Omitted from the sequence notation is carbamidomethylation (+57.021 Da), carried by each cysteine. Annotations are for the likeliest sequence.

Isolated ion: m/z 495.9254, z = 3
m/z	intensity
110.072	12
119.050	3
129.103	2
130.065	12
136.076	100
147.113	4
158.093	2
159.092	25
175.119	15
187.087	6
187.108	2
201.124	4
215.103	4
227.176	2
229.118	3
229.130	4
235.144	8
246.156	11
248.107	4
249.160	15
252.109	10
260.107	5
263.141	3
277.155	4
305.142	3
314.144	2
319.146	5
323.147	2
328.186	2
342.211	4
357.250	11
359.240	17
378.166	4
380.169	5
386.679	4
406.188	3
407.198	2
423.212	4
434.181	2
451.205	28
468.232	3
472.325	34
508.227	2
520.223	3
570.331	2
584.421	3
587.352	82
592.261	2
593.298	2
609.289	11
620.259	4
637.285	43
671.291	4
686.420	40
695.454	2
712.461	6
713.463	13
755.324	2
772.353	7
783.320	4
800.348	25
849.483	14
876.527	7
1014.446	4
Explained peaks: H immonium 110.072, Y immonium 136.076, y1-NH3+ 158.093, W immonium 159.092, y1+ 175.119, internal-VD-CO 187.108, internal-DL-CO 201.124, internal-VD 215.103, internal-LL 227.176, internal-DL 229.118, y2-NH3+ 229.130, internal-YV-CO 235.144, y2+ 246.156, b2+ 252.109, internal-YV 263.141, internal-NAGA 314.144, b6++ 319.146, b3+ 323.147, internal-VDL 328.186, y3-NH3+ 342.211, y3+ 359.240, internal-YVD 378.166, b4+ 380.169, a5+ 423.212, b5-NH3+ 434.181, b5+ 451.205, y4+ 472.325, y5-NH3+ 570.331, y5+ 587.352, a6+ 609.289, b6-NH3+ 620.259, b6+ 637.285, y6+ 686.420, a7+ 772.353, b7-NH3+ 783.320, b7+ 800.348, y7+ 849.483, b9+ 1014.446
Call: HNAGAWYVDLLAR
Estimated confidence: firm
PTMs: none | Formula: C68H100N20O18 | Theoretical neutral mass: 1484.7524 Da | Mass error: +1.3 ppm | Bonds covered: 11 of 12 | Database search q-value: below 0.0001 | From protein: Peptidyl-tRNA hydrolase (pth, Q7N5A1) | Residues: 22-34 | Species: Photorhabdus laumondii | Measured neutral mass: 1484.754 Da | Order not fixed by the main ion series: H1-N2

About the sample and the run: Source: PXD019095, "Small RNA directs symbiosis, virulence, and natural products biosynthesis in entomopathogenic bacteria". Origin (species): Photorhabdus laumondii. For digestion, trypsin was used. What were the spectra measured on? Q Exactive.